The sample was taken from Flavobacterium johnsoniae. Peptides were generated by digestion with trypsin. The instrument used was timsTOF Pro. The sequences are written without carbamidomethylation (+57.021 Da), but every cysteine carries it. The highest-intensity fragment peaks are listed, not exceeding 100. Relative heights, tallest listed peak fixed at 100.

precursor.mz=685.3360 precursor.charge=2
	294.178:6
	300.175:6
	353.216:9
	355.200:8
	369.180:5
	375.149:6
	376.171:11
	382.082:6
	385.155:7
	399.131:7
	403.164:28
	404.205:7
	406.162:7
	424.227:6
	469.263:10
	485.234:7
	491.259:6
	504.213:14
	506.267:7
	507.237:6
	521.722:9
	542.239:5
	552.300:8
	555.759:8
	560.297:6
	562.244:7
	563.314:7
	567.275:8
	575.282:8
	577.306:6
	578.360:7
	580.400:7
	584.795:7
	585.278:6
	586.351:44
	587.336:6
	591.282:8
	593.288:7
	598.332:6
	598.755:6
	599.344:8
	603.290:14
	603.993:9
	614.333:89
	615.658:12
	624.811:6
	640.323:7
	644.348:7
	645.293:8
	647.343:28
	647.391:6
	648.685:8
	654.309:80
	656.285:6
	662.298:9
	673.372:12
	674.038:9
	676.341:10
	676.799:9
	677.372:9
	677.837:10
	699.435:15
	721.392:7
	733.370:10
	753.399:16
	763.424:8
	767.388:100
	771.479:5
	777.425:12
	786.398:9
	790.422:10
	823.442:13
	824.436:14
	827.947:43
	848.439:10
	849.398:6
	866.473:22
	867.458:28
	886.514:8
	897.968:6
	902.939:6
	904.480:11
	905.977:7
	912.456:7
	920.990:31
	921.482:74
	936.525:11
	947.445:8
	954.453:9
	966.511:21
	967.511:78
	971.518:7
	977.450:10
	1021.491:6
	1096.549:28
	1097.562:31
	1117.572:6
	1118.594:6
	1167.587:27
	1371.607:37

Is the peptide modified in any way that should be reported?
No, none to report.

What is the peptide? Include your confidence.
AMAETVISSGEFK
Probability: 0.99

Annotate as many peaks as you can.
767.388 [y7+]; 654.309 [y6+]; 967.511 [y9+]; 1097.562 [y10+ isotope]; 403.164 [b4+]; 1096.549 [y10+]; 1167.587 [y11+]; 866.473 [y8+]; 504.213 [b5+]; 603.290 [b6+]; 676.341 [p-H2O++]; 848.439 [y8-H2O+]; 567.275 [y5+]; 575.282 [y11-H2O++]; 947.445 [b10+]; 385.155 [b4-H2O+]; 585.278 [b6-H2O+]; 294.178 [y2+]

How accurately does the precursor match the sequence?
Referenced to the computed m/z of 685.3370, the error is -1.5 ppm.

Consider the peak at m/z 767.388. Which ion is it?
It is y7+ at m/z 767.388: the last 7 residues (ISSGEFK), charge 1+.

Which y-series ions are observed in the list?
y2, y5, y6, y7, y8, y9, y10 and y11.